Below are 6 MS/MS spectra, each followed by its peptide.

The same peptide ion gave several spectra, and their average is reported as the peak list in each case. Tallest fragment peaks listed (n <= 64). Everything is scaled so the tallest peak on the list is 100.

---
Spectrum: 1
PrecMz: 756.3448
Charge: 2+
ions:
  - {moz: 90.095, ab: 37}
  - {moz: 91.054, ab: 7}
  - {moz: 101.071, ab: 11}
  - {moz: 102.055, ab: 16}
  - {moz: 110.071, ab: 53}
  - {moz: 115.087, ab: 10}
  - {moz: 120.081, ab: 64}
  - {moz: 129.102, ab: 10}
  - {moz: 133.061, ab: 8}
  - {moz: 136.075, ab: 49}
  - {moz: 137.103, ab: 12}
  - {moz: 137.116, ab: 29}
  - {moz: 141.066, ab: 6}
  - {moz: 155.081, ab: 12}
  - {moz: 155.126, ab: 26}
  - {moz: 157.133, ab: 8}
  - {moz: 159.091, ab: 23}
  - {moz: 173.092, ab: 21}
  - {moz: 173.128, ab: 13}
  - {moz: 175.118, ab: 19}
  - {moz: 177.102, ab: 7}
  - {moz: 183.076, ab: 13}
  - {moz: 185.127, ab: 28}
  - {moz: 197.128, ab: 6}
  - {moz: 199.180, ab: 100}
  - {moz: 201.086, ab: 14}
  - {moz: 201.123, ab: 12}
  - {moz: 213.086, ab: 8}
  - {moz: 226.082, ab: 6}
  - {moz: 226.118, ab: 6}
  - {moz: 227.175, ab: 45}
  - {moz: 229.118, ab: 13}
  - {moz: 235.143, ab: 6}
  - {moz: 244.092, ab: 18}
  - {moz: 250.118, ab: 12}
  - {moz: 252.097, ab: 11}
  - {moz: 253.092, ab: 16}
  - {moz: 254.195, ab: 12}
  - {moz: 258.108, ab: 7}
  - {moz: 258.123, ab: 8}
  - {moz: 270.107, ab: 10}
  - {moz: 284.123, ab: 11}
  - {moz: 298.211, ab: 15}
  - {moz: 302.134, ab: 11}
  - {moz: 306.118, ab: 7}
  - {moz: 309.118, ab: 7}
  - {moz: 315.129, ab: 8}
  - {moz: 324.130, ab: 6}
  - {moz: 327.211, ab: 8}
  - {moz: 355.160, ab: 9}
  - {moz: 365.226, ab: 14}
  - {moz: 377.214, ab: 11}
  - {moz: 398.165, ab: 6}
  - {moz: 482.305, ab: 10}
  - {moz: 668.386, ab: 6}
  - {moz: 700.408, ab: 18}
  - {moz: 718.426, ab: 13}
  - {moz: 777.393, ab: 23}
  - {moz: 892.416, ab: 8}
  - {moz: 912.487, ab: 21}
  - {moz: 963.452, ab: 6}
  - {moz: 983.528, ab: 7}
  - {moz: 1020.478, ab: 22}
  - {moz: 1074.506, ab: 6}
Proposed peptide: EASGFGADYNAMIR[+10.0083], probability 0.99
Modified residues: a heavy SILAC label on R14 | Theoretical neutral mass: 1510.6750 Da
Fragment matches: 185.127 is y1 +R[+10.0083]; 298.211 is y2 +I; 777.393 is y6; 892.416 is y7 +D; 963.452 is y8 +A; 1020.478 is y9 +G; 201.086 is b2 +EA; 183.076 is b2-H2O; 270.107 is b3-H2O; 102.055 is a1; 173.092 is a2; 244.092 is int(GAD); 120.081 is imm. F; 136.075 is imm. Y

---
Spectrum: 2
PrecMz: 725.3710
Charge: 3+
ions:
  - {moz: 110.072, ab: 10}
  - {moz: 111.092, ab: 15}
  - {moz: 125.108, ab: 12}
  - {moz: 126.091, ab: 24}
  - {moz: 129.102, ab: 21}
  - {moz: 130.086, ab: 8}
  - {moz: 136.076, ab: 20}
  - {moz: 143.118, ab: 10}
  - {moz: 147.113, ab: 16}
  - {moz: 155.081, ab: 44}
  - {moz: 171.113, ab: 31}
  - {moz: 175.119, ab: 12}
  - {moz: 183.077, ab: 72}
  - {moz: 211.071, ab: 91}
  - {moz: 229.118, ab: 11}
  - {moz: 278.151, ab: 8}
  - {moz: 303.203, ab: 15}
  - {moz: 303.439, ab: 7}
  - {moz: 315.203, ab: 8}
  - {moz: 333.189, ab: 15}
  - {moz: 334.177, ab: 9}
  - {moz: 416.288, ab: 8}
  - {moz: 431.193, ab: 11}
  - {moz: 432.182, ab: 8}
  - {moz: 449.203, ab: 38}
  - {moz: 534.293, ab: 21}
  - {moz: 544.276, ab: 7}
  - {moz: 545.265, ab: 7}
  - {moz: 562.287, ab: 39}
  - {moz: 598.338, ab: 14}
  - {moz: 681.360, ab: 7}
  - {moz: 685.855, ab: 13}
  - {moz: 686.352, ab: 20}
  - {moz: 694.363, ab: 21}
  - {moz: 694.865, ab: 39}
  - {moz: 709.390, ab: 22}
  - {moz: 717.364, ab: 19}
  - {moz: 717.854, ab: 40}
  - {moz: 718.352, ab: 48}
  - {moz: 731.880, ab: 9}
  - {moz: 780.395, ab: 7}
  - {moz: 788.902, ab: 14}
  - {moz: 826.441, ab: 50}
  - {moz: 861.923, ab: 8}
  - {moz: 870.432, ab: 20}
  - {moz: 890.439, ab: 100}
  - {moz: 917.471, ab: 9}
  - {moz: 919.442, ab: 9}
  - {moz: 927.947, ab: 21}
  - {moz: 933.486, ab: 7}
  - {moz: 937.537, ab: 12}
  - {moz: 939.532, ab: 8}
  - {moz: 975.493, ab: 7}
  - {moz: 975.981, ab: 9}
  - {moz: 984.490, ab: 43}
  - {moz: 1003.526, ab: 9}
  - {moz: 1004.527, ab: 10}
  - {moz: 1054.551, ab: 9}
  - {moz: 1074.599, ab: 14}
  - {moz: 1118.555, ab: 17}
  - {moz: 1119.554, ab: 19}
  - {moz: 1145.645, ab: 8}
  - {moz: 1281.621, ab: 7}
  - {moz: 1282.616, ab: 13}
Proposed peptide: AMYSIAKKYDIPVVM[+15.9949]DSAR, probability 0.90
Modified residues: oxidation on M15 | Theoretical neutral mass: 2173.0911 Da
Fragment matches: 175.119 is y1 +R; 333.189 is y3 +SA; 890.439 is y8; 1003.526 is y9 +I; 1118.555 is y10 +D; 1281.621 is y11 +Y; 431.193 is y4-NH3; 826.441 is y8-CH4SO; 939.532 is y9-CH4SO; 1054.551 is y10-CH4SO; 136.076 is imm. Y; 1004.527 is y9 13C; 1119.554 is y10 13C

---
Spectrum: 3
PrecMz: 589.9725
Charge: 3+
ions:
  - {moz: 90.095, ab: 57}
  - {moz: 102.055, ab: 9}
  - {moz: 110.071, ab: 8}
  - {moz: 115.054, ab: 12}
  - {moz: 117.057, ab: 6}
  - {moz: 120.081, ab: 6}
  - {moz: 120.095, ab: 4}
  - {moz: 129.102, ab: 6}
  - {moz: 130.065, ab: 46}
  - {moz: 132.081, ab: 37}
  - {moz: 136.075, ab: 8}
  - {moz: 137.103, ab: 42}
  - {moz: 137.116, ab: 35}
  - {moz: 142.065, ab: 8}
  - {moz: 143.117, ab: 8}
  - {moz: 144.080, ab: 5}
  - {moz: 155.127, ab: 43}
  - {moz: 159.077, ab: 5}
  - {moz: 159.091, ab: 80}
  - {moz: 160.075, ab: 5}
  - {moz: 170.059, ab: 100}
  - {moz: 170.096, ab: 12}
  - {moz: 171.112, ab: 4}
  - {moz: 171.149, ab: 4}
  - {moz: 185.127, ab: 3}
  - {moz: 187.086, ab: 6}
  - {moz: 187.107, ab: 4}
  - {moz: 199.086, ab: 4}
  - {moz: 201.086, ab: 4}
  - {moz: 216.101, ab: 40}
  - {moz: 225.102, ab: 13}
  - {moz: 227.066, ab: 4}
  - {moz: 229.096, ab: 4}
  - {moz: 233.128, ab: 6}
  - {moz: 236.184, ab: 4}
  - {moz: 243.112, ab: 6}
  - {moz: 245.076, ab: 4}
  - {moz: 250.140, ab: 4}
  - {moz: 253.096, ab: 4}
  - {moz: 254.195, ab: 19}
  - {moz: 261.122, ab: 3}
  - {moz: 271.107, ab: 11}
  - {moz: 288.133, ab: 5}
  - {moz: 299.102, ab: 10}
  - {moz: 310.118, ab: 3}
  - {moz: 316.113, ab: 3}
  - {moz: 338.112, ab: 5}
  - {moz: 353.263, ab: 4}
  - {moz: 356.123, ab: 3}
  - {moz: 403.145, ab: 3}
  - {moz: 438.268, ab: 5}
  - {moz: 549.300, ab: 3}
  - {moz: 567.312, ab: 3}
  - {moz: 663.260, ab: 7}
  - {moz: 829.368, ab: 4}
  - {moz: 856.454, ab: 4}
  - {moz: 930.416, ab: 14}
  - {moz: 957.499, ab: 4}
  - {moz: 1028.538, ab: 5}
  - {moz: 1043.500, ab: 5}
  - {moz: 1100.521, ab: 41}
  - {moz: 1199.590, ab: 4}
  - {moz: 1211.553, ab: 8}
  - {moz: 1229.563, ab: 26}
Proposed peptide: WEGITR[+10.0083]PYSAEDVVK[+8.0142], probability 0.90
Modified residues: a heavy SILAC label on R6 and a heavy SILAC label on K15 | Theoretical neutral mass: 1766.8958 Da
Fragment matches: 155.127 is y1 +K[+8.0142]; 254.195 is y2 +V; 353.263 is y3 +V; 1100.521 is b9; 137.116 is y1-H2O; 236.184 is y2-H2O; 288.133 is a2; 316.113 is int(AED); 403.145 is int(SAED); 438.268 is int(GITR[+10.0083]); 663.260 is int(PYSAED); 102.055 is imm. E; 136.075 is imm. Y; 159.091 is imm. W

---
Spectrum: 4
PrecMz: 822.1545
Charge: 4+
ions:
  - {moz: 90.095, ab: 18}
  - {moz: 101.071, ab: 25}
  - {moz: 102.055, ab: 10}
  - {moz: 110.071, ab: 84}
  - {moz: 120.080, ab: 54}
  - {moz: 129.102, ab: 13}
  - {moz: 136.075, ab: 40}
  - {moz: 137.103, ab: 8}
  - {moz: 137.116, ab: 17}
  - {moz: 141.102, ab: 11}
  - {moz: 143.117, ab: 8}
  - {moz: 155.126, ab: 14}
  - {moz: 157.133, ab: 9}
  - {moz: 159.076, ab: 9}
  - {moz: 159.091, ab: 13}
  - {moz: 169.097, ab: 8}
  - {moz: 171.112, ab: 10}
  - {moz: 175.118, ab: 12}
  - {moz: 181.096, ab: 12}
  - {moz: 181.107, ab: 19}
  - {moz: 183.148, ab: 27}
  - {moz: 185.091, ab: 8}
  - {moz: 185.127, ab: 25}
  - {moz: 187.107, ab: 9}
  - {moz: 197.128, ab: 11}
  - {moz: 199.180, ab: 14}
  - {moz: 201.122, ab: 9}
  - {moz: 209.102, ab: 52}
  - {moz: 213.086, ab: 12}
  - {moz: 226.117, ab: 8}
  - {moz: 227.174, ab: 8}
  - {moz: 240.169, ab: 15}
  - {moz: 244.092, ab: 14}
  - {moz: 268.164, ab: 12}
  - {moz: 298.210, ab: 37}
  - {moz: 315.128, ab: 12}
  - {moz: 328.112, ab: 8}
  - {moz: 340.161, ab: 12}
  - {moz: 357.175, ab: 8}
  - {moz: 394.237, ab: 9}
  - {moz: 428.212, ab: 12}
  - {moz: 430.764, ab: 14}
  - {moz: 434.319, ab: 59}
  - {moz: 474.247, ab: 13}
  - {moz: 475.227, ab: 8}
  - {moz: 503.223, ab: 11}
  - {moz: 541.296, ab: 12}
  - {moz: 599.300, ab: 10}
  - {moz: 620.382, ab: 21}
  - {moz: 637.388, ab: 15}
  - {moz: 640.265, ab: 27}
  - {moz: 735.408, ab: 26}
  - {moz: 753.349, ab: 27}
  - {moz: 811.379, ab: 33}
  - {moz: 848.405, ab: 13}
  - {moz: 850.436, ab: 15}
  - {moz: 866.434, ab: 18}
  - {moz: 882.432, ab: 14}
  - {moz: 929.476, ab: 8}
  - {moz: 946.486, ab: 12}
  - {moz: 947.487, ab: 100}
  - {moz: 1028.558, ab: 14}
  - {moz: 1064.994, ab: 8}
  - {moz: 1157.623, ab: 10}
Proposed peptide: HATNSELLC[+58.0055]EAFLHAFTGQPLPDDADLR[+10.0083]K[+8.0142], probability 0.90
Modified residues: carboxymethylation on C9, a heavy SILAC label on R28 and a heavy SILAC label on K29 | Theoretical neutral mass: 3284.5891 Da
Fragment matches: 155.126 is y1 +K[+8.0142]; 434.319 is y3 +LR[+10.0083]; 620.382 is y5 +AD; 735.408 is y6 +D; 850.436 is y7 +D; 947.487 is y8 +P; 474.247 is y8++; 1157.623 is y10 +PL; 209.102 is b2 +HA; 640.265 is b6; 753.349 is b7 +L; 866.434 is b8 +L; 1064.994 is b19++; 137.116 is y1-H2O; 929.476 is y8-H2O; 181.107 is a2; 159.076 is int(TG); 185.091 is int(PD-CO); 199.180 is int(LL-CO); 213.086 is int(PD); 226.117 is int(QP); 227.174 is int(LL); 328.112 is int(PDD); 101.071 is imm. Q; 102.055 is imm. E; 110.071 is imm. H; 120.080 is imm. F

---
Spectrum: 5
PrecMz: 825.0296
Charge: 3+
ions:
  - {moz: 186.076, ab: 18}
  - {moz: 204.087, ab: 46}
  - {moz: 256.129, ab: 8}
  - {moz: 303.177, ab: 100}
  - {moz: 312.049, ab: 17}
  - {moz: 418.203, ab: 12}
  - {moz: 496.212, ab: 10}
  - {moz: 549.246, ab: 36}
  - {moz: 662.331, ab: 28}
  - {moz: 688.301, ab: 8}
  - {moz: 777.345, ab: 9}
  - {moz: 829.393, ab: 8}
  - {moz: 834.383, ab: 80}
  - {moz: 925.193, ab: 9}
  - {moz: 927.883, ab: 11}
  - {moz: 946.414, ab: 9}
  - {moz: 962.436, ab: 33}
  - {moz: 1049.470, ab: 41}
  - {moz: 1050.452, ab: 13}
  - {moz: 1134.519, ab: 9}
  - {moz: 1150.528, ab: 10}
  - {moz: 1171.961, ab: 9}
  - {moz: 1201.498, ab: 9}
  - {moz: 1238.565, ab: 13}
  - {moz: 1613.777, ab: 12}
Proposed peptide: PASSSTTSGASNTSSTSQGDIMDQR, probability 0.90
Modified residues: none | Theoretical neutral mass: 2472.0671 Da
Fragment matches: 303.177 is y2 +QR; 418.203 is y3 +D; 549.246 is y4 +M; 662.331 is y5 +I; 777.345 is y6 +D; 834.383 is y7 +G; 962.436 is y8 +Q; 1049.470 is y9 +S; 1150.528 is y10 +T; 256.129 is b3 +PAS

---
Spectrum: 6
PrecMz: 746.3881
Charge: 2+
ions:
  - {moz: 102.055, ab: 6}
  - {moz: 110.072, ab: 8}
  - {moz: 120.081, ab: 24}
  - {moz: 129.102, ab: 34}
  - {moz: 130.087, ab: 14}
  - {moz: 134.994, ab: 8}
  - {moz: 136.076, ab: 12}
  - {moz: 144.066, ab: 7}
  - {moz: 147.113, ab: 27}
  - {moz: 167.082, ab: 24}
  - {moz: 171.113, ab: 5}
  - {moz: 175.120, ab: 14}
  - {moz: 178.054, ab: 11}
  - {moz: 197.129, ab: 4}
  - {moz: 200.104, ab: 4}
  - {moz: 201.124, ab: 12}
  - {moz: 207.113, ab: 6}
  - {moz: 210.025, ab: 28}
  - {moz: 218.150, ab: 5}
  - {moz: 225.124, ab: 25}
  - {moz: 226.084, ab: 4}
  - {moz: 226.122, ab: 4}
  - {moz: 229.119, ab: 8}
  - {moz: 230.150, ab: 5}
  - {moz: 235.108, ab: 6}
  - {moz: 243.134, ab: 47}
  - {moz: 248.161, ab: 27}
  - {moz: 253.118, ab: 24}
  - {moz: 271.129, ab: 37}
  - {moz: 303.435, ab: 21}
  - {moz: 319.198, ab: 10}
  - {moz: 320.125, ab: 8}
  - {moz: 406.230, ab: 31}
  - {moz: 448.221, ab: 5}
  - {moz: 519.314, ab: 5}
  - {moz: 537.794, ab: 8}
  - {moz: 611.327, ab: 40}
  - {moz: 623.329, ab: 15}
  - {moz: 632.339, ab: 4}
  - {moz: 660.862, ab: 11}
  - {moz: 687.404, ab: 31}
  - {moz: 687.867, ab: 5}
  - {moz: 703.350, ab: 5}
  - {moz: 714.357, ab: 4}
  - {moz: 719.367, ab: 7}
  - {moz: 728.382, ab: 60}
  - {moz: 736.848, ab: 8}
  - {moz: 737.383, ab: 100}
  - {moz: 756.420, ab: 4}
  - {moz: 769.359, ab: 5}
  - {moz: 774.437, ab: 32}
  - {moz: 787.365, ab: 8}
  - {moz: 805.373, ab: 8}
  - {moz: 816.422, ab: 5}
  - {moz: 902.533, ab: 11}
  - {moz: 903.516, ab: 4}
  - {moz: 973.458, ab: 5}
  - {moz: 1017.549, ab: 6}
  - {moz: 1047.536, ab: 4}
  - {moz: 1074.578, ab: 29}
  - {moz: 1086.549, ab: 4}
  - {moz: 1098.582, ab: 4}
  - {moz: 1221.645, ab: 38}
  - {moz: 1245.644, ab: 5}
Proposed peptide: [+42.0106]-EVFGDKSPAISATK, probability 0.99
Modified residues: acetylation on the N-terminus | Theoretical neutral mass: 1490.7617 Da
Fragment matches: 147.113 is y1 +K; 248.161 is y2 +T; 319.198 is y3 +A; 406.230 is y4 +S; 519.314 is y5 +I; 687.404 is y7 +PA; 774.437 is y8 +S; 902.533 is y9 +K; 1017.549 is y10 +D; 1074.578 is y11 +G; 537.794 is y11++; 1221.645 is y12 +F; 611.327 is y12++; 660.862 is y13++ +V; 271.129 is b2 +[+42.0106]-EV; 805.373 is b7; 973.458 is b9 +PA; 1086.549 is b10 +I; 129.102 is y1-H2O; 130.087 is y1-NH3; 230.150 is y2-H2O; 756.420 is y8-H2O; 253.118 is b2-H2O; 787.365 is b7-H2O; 144.066 is a1; 243.134 is a2; 737.383 is prec-H2O++; 201.124 is int(IS); 320.125 is int(FGD); 448.221 is int(FGDK); 102.055 is imm. E; 120.081 is imm. F

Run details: Sample from Escherichia coli. Ions fragmented via HCD.